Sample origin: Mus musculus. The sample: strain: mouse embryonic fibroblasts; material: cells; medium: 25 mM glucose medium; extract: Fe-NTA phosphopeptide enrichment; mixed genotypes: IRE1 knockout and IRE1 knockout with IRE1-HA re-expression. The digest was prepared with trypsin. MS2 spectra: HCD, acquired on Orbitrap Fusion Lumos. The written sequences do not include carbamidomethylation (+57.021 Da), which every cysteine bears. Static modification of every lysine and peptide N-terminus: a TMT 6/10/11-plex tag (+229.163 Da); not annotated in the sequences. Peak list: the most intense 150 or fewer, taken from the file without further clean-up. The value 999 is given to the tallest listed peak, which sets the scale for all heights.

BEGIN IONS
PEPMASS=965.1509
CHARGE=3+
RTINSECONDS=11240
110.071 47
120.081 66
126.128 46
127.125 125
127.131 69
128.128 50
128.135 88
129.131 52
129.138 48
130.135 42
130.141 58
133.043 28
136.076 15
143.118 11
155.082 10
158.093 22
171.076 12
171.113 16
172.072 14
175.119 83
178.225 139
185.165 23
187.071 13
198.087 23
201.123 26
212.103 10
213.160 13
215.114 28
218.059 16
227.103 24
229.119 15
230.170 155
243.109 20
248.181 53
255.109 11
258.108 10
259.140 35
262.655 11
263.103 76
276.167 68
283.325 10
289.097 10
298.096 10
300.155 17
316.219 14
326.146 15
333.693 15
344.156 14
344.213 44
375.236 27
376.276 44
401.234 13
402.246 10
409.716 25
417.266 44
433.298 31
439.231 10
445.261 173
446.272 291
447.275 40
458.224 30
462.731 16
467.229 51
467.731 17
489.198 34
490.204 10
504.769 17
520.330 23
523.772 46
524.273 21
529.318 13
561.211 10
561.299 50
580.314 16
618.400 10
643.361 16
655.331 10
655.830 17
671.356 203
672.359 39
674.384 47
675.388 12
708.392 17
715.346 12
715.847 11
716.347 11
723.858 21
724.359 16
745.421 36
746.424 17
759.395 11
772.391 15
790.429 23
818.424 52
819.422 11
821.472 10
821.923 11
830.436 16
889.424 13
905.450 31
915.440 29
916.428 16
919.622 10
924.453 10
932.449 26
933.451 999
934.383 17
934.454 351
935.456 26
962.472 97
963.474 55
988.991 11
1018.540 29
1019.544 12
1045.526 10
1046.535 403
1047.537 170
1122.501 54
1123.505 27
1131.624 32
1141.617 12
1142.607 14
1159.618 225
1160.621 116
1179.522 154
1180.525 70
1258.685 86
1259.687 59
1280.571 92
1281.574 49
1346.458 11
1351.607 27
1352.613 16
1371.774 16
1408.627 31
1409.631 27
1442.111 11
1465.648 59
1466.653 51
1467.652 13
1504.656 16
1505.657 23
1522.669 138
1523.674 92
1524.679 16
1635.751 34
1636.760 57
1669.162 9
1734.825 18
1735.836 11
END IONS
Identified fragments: {"120.081": "imm(F)", "126.128": "reporter", "127.125": "reporter", "127.131": "reporter", "128.128": "reporter", "128.135": "reporter", "129.131": "reporter", "129.138": "reporter", "130.135": "reporter", "130.141": "reporter", "133.043": "imm(C(cam))", "143.118": "int IG-CO", "158.093": "y1-NH3+", "171.113": "int IG", "172.072": "int GGG", "175.119": "y1+", "185.165": "int LV-CO", "187.071": "int DA", "201.123": "int VT", "213.160": "int LV", "218.059": "int GC", "227.103": "int PE", "229.119": "int DI", "230.170": "tag ion", "243.109": "int GGGA", "259.140": "y2-NH3+", "263.103": "int FD", "276.167": "y2+", "289.097": "int GCA", "300.155": "int ALD", "316.219": "a1+", "344.213": "b1+", "375.236": "y3+", "417.266": "a2+", "445.261": "b2+", "446.272": "y4+", "447.275": "y4+ isotope", "489.198": "int PEFD", "490.204": "int PEFD isotope", "561.299": "y5+", "643.361": "a4+", "671.356": "b4+", "672.359": "b4+ isotope", "674.384": "y6+", "675.388": "y6+ isotope", "745.421": "y7+", "746.424": "y7+ isotope", "790.429": "a5+", "818.424": "b5+", "819.422": "b5+ isotope", "905.450": "y8+", "915.440": "b6-H2O+", "916.428": "b6-NH3+", "924.453": "y19++", "933.451": "b6+", "934.454": "b6+ isotope", "935.456": "b6+ 2nd isotope", "962.472": "y9+", "963.474": "y9+ isotope", "1018.540": "a7+", "1019.544": "a7+ isotope", "1046.535": "b7+", "1047.537": "b7+ isotope", "1122.501": "y10+", "1123.505": "y10+ isotope", "1131.624": "a8+", "1141.617": "b8-H2O+", "1159.618": "b8+", "1160.621": "b8+ isotope", "1179.522": "y11+", "1180.525": "y11+ isotope", "1258.685": "b9+", "1259.687": "b9+ isotope", "1280.571": "y12+", "1281.574": "y12+ isotope", "1351.607": "y13+", "1352.613": "y13+ isotope", "1371.774": "b10+", "1408.627": "y14+", "1409.631": "y14+ isotope", "1465.648": "y15+", "1466.653": "y15+ isotope", "1467.652": "y15+ 2nd isotope", "1504.656": "y16-H2O+", "1505.657": "y16-NH3+", "1522.669": "y16+", "1523.674": "y16+ isotope", "1524.679": "y16+ 2nd isotope", "1635.751": "y17+", "1636.760": "y17+ isotope", "1734.825": "y18+", "1735.836": "y18+ isotope"}
Best hit: NTPEFDILVIGGGATGCGCALDAVTR (prob. 0.99)
PTMs: only the fixed ones | Elemental formula: C120[13C]4H202N33[15N]O41S2 | Calculated monoisotopic mass: 2892.4313 Da | Bond coverage: 24 of 25 | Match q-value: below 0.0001 | Protein's organism: Mus musculus